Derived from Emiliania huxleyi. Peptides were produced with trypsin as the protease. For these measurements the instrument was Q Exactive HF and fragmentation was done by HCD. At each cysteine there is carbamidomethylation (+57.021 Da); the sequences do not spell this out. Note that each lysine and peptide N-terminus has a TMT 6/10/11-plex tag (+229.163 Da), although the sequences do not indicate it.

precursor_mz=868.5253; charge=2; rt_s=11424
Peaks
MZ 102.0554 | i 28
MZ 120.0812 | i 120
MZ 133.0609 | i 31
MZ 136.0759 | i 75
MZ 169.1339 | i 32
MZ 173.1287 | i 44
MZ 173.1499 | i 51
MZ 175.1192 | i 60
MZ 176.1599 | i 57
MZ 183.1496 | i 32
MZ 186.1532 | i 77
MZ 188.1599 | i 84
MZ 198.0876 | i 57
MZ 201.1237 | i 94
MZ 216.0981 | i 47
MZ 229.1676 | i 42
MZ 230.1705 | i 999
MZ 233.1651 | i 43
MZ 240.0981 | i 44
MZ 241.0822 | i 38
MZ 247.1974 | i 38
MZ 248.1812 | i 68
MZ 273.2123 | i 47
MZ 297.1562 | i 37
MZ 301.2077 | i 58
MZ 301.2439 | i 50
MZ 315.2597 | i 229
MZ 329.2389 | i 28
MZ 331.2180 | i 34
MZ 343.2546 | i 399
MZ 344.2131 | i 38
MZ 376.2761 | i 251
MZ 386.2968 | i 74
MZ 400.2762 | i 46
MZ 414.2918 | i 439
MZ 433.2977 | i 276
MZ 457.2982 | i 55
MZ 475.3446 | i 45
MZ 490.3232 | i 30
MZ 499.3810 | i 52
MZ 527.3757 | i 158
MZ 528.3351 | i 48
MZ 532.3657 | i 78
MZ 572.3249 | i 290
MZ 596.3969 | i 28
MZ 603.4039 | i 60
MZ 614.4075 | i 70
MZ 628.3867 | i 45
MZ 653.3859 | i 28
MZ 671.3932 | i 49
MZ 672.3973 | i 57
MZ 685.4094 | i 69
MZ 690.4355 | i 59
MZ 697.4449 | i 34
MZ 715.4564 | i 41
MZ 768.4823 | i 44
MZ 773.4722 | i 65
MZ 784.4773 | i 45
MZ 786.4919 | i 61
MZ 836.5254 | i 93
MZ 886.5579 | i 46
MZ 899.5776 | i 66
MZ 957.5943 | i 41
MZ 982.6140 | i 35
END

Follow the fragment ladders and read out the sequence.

The neutral mass calculated from the precursor m/z 868.5253 and charge 2+ is 1735.036 Da.

y ions in order from the C-terminus, measured from water plus a proton (19.018):
y1 376.2761: +357.2583 = K(+229.16)
y2 433.2977: +57.0216 = G
y3 532.3657: +99.0680 = V
y4 603.4039: +71.0382 = A
y5 690.4355: +87.0316 = S
From the last y ion to the intact peptide (MH+): 1045.61 = an unresolved gap

Starting from a proton (1.007), the b series reads from the N-terminus:
b1 343.2546: +342.2473 = L/I with the terminal +229.16
b2 414.2918: +71.0372 = A
b3 527.3757: +113.0839 = L/I
b4 614.4075: +87.0318 = S
b5 715.4564: +101.0489 = T
b6 786.4919: +71.0355 = A
b7 899.5776: +113.0857 = L/I

b 899.5776 plus y 690.4355 differs from the neutral mass plus two protons by 147.04 = M(+15.99)

The peptide LAISTALM(ox)SAVGK is the match, with a theoretical mass of 1735.032 Da. Caveat: nothing in these steps tells L from I.

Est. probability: 0.99
Ions assigned: 173.1287 -> int IS-CO, 201.1237 -> int IS, 230.1705 -> whole tag, 315.2597 -> a1, 343.2546 -> b1, 376.2761 -> y1, 386.2968 -> a2, 414.2918 -> b2, 433.2977 -> y2, 499.3810 -> a3, 527.3757 -> b3, 532.3657 -> y3, 596.3969 -> b4-H2O, 603.4039 -> y4, 614.4075 -> b4, 690.4355 -> y5, 697.4449 -> b5-H2O, 715.4564 -> b5, 768.4823 -> b6-H2O, 773.4722 -> y6-CH4SO, 786.4919 -> b6, 836.5254 -> precursor-CH4SO++, 886.5579 -> y7-CH4SO, 899.5776 -> b7, 957.5943 -> y8-CH4SO, 982.6140 -> b8-CH4SO